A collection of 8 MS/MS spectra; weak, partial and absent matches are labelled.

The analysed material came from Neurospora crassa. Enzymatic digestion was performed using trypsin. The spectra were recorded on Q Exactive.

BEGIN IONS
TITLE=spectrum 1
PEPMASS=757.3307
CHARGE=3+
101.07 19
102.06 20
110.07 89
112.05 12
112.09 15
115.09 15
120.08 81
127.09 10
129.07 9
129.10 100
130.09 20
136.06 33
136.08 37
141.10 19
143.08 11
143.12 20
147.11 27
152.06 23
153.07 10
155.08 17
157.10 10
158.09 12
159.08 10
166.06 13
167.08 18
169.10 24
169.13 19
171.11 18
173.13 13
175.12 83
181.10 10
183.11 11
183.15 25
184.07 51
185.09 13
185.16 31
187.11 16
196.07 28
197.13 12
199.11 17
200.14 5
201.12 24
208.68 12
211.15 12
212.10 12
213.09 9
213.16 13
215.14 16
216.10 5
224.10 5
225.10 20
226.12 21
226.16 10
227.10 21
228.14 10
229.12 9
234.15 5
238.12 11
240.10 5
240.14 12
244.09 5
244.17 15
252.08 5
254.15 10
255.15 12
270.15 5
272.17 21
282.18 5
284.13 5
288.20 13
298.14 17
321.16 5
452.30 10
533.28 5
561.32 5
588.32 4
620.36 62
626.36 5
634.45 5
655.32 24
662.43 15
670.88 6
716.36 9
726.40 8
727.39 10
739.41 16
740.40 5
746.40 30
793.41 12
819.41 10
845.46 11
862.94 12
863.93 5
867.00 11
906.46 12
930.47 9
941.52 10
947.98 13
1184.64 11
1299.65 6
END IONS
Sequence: GS[Phospho]SM[Oxidation]SSC[Carbamidomethyl]HRPELVGGVFNPR - low, 50%; or GSS[Phospho]M[Oxidation]SSC[Carbamidomethyl]HRPELVGGVFNPR - low, 45%
Fragment ions (top candidate): E immonium = 102.06, H immonium = 110.07, R-NH3 immonium = 112.09, F immonium = 120.08, y1-NH3 = 158.09, y1 = 175.12, y2-NH3 = 255.15, y2 = 272.17, y4 = 533.28, y12 2+ = 670.88, y13 2+ = 739.41, y7 = 746.40, y14 2+ = 819.41, y8 = 845.46, y15 2+ = 862.94, y16 2+ = 906.46, y9-NH3 = 941.52, y11 = 1184.64

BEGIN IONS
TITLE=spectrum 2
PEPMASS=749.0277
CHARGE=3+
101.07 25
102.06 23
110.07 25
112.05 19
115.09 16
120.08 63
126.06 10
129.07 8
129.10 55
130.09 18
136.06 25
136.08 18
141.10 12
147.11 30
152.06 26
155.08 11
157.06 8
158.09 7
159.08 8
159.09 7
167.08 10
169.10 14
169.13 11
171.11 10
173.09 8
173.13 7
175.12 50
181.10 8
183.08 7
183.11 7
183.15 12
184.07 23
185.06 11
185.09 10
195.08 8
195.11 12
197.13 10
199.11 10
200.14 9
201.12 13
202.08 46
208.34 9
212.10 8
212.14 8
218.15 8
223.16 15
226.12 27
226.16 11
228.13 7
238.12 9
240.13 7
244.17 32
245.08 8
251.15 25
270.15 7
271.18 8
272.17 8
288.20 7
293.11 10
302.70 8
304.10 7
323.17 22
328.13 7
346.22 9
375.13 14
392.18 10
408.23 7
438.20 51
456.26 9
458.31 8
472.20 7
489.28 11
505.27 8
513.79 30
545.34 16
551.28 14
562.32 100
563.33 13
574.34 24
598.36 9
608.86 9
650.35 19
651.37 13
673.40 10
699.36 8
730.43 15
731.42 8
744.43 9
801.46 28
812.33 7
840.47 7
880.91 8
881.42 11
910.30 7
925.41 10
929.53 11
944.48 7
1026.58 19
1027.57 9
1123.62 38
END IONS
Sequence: S[Phospho]M[Oxidation]SAPPQDLVPPQAGALSNLR - low, 55%; or SM[Oxidation]S[Phospho]APPQDLVPPQAGALSNLR - low, 45%
Fragment ions (top candidate): Q immonium = 101.07, y1-NH3 = 158.09, y1 = 175.12, y2-NH3 = 271.18, y2 = 288.20, b3-H3PO4 = 304.10, internal-PPQ = 323.17, b4-H3PO4 = 375.13, internal-PPQD = 438.20, y9-H2O 2+ = 456.26, y4 = 489.28, y10-NH3 2+ = 505.27, y10 2+ = 513.79, internal-PPQDL = 551.28, y11 2+ = 562.32, internal-PPQDLV = 650.35, y6 = 673.40, y7 = 730.43, y8 = 801.46, b8-H3PO4 = 812.33, b8 = 910.30, b9-H3PO4 = 925.41, y9 = 929.53, y10 = 1026.58, y11 = 1123.62

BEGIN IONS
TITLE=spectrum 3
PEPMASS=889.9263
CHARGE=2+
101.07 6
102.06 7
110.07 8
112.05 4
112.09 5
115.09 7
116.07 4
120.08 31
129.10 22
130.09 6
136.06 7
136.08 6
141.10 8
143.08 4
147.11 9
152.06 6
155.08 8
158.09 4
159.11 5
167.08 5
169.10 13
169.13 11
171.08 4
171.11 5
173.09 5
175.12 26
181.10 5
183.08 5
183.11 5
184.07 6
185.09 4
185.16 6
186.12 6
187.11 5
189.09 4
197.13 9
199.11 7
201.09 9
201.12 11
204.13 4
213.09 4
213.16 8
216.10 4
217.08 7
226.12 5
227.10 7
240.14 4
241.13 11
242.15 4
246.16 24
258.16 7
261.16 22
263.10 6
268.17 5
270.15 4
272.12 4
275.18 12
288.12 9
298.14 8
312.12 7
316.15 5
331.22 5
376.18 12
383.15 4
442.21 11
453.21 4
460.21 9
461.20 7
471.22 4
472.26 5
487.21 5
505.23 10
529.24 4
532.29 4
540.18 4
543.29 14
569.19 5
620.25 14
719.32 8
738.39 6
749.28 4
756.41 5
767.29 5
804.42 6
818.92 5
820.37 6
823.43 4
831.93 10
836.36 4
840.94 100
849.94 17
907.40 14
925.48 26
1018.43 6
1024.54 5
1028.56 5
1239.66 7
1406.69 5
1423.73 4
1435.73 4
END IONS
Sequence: TRS[Phospho]DSKVPVGEAPEAR - moderate, 70%; or TRSDS[Phospho]KVPVGEAPEAR - very low, 25%
Fragment ions (top candidate): E immonium = 102.06, R-NH3 immonium = 112.09, y1-NH3 = 158.09, y1 = 175.12, b2-NH3 = 241.13, y2 = 246.16, b2 = 258.16, internal-EAP = 298.14, b4-H3PO4 = 442.21, b5-H3PO4 = 529.24, b4 = 540.18, y5 = 543.29, b7-H2O = 836.36, prec-H3PO4 2+ = 840.94, y9 = 925.48, y10 = 1024.54, y12 = 1239.66, y14-H3PO4 = 1423.73, b14-H3PO4 = 1435.73

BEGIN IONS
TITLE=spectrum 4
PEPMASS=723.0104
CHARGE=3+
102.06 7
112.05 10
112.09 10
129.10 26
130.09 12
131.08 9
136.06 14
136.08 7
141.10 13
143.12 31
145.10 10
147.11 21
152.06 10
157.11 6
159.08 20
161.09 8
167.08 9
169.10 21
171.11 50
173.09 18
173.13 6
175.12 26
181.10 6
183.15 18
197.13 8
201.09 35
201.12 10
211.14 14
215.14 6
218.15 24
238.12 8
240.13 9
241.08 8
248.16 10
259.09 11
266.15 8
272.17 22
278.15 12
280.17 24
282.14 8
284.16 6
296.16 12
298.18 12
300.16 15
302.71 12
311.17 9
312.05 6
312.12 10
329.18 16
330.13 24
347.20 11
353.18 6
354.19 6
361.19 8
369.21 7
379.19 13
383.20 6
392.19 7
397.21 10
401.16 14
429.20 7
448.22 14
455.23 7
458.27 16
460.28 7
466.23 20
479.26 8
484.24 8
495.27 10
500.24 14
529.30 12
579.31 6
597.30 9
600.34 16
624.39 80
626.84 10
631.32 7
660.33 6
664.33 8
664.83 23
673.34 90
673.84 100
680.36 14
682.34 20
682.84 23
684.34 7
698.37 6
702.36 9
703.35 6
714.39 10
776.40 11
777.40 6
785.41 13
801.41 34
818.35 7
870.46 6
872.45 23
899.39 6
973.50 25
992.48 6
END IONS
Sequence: VAEEAPPTTSLTASNAS[Phospho]LEAK - high, 95%
Fragment ions: E immonium = 102.06, y1-H2O = 129.10, y1-NH3 = 130.09, a2 = 143.12, y1 = 147.11, b2 = 171.11, y2-NH3 = 201.12, y2 = 218.15, internal-APP = 266.15, internal-PPT-H2O = 278.15, b3-H2O = 282.14, internal-PPT = 296.16, b3 = 300.16, internal-AEE-H2O = 312.12, y3-H2O = 329.18, internal-AEE = 330.13, y3 = 347.20, internal-PPTT = 397.21, b4 = 429.20, y4 = 460.28, internal-PPTTS = 484.24, b5 = 500.24, y5-H3PO4 = 529.30, y6-H3PO4 = 600.34, y7-H3PO4 = 714.39, y16-H3PO4 2+ = 785.41, y8-H3PO4 = 801.41, y9-H3PO4 = 872.45, y8 = 899.39, y10-H3PO4 = 973.50

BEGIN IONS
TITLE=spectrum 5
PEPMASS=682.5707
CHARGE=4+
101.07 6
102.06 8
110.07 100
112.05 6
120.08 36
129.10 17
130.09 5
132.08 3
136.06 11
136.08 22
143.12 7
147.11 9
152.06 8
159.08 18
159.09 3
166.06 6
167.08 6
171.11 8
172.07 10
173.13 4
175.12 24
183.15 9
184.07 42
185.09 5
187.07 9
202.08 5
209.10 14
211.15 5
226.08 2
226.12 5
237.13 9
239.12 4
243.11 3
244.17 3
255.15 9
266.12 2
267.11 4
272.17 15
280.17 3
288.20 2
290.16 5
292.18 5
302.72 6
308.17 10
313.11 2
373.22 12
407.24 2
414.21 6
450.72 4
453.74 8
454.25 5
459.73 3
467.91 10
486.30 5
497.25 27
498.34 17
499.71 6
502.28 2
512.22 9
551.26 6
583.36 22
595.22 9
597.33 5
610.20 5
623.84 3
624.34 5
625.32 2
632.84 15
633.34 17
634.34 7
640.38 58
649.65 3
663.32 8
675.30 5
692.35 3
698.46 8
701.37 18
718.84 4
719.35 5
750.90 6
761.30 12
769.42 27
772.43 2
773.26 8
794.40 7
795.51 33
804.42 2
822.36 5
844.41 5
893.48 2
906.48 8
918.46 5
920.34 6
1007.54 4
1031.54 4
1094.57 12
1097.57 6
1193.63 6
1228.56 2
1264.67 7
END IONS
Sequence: DAART[Phospho]PS[Phospho]PTGIVHAVSTHEGPITPR - high, 95%; or DAART[Phospho]PSPT[Phospho]GIVHAVSTHEGPITPR - very low, 5%
Fragment ions (top candidate): E immonium = 102.06, H immonium = 110.07, internal-GI-CO = 143.12, a2 = 159.08, internal-GI = 171.11, y1 = 175.12, internal-PI-CO = 183.15, b2 = 187.07, internal-HA = 209.10, internal-PI = 211.15, internal-VH = 237.13, internal-TH = 239.12, y2-NH3 = 255.15, internal-HE = 267.11, y2 = 272.17, y5 2+ = 292.18, internal-VHA = 308.17, y3 = 373.22, internal-GIVH = 407.24, b4 = 414.21, y8 2+ = 453.74, y13 3+ = 467.91, y4 = 486.30, b5-H3PO4 = 497.25, b14 3+ = 512.22, y5 = 583.36, b5 = 595.22, y11 2+ = 597.33, y12-H2O 2+ = 623.84, y12 2+ = 632.84, y12 2+ M+1 = 633.34, y6 = 640.38, y13-H2O 2+ = 692.35, y13 2+ = 701.37, b14-H3PO4 2+ = 718.84, y14 2+ = 750.90, b7-H3PO4 = 761.30, y7 = 769.42, y8 = 906.48, y10 = 1094.57, y11 = 1193.63, b23 2+ = 1228.56, y12 = 1264.67

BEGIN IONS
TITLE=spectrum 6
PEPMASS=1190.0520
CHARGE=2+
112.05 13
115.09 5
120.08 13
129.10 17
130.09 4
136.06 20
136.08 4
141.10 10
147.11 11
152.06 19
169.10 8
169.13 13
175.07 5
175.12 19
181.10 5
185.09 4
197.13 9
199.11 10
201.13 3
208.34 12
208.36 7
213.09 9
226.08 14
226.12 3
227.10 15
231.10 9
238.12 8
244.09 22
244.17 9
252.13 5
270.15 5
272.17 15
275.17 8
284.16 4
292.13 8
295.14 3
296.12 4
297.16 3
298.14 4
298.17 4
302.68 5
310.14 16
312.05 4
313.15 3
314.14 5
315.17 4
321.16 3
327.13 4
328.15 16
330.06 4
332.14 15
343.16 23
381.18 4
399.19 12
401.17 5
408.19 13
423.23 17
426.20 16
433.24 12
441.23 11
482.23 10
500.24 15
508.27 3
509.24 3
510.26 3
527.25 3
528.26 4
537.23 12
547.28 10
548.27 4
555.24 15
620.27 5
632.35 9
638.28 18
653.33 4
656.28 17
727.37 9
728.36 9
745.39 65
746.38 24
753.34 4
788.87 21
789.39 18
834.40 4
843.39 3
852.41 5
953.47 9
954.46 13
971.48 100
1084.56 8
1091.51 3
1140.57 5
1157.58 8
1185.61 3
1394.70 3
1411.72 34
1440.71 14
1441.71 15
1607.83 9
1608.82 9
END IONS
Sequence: SSSVTET[Phospho]PVPETIPEPTNGTGAK - moderate, 75%; or SSS[Phospho]VTETPVPETIPEPTNGTGAK - very low, 15%; or SSSVT[Phospho]ETPVPETIPEPTNGTGAK - very low, 5%
Fragment ions (top candidate): y1-H2O = 129.10, y1-NH3 = 130.09, y1 = 147.11, b2 = 175.07, y2-NH3 = 201.13, b3-H2O = 244.09, y3 = 275.17, internal-PTN-H2O = 295.14, internal-PET-H2O = 310.14, internal-PTN = 313.15, internal-PET = 328.15, b4-H2O = 343.16, internal-PVPE = 423.23, y5 = 433.24, internal-PETI = 441.23, y6 = 547.28, y8-H2O = 727.37, y8-NH3 = 728.36, y8 = 745.39, y10-H2O = 953.47, y10-NH3 = 954.46, y10 = 971.48, y11 = 1084.56, y12 = 1185.61, y14 = 1411.72, y16 = 1607.83

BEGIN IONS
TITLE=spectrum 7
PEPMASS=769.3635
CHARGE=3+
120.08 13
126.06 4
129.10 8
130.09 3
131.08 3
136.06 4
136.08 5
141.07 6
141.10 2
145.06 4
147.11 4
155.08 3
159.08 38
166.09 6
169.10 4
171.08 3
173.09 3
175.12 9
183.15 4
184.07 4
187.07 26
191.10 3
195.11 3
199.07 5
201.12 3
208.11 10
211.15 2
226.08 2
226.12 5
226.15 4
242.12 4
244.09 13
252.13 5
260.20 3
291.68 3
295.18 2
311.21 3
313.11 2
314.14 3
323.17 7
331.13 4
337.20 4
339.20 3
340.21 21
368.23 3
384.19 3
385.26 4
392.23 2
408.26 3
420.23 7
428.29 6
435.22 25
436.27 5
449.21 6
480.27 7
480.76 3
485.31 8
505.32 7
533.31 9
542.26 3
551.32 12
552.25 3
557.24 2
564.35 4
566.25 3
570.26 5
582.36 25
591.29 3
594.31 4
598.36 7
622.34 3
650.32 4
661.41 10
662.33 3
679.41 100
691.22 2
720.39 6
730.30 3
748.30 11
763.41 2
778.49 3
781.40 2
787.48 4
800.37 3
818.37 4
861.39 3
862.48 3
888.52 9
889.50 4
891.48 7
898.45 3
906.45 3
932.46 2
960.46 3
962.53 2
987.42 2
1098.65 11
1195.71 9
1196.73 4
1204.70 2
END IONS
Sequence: DAGSGS[Phospho]LPRT[Phospho]PTDLVPPGPALK - moderate, 75%; or DAGSGS[Phospho]LPRTPT[Phospho]DLVPPGPALK - very low, 10%; or DAGSGSLPRT[Phospho]PT[Phospho]DLVPPGPALK - very low, 10%; or DAGS[Phospho]GSLPRT[Phospho]PTDLVPPGPALK - very low, 5%
Fragment ions (top candidate): y1-H2O = 129.10, y1-NH3 = 130.09, internal-PA-CO = 141.10, internal-GS = 145.06, y1 = 147.11, internal-PG = 155.08, a2 = 159.08, internal-PA = 169.10, internal-LP-CO = 183.15, b2 = 187.07, internal-PP = 195.11, internal-LP = 211.15, b3-H2O = 226.08, internal-GPA = 226.12, b3 = 244.09, internal-PPG = 252.13, y2 = 260.20, y6 2+ = 291.68, b4-H2O = 313.11, internal-PTD = 314.14, internal-PGPA = 323.17, b4 = 331.13, internal-GPAL = 339.20, y7 2+ = 340.21, internal-PPGPA = 420.23, y4 = 428.29, y5 = 485.31, internal-PPGPAL = 533.31, b7-H3PO4 = 570.26, y6 = 582.36, y7 = 679.41, internal-PRT[Phospho]PTD = 748.30, y8 = 778.49, y12 = 1204.70

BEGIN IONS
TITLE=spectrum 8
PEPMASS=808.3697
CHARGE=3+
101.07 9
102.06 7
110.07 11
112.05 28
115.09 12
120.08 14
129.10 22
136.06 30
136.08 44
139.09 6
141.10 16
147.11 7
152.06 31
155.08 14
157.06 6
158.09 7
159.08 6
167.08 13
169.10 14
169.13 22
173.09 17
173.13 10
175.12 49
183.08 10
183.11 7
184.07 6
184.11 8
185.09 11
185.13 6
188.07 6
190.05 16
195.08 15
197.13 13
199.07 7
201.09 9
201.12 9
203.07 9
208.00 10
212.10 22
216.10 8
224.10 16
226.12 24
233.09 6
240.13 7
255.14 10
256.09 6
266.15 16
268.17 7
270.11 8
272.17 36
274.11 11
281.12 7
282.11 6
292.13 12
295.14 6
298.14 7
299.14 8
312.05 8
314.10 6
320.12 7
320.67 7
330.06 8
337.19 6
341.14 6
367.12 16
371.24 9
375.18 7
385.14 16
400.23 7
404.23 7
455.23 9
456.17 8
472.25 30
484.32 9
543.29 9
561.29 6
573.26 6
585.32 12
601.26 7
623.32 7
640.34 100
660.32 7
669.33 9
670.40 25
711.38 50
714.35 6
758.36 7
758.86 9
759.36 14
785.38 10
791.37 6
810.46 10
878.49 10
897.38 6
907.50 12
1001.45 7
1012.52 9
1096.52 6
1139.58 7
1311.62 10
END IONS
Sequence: NPSSQSLNSVGDYS[Phospho]PVAPAPAER - high, 95%
Fragment ions: Q immonium = 101.07, E immonium = 102.06, Y immonium = 136.08, y1-NH3 = 158.09, y1 = 175.12, a2 = 184.11, b2-NH3 = 195.08, b2 = 212.10, internal-APA = 240.13, internal-PAP = 266.15, internal-PVA = 268.17, b3-H2O = 281.12, b3-NH3 = 282.11, internal-PAE = 298.14, b3 = 299.14, y6 2+ = 320.67, internal-APAP = 337.19, y4-NH3 = 455.23, y4 = 472.25, y5 = 543.29, a6 = 573.26, b6 = 601.26, y6-NH3 = 623.32, y6 = 640.34, y7 = 711.38, b7 = 714.35, y8 = 810.46, y9 = 907.50, y11-H3PO4 = 1139.58, y13-H3PO4 = 1311.62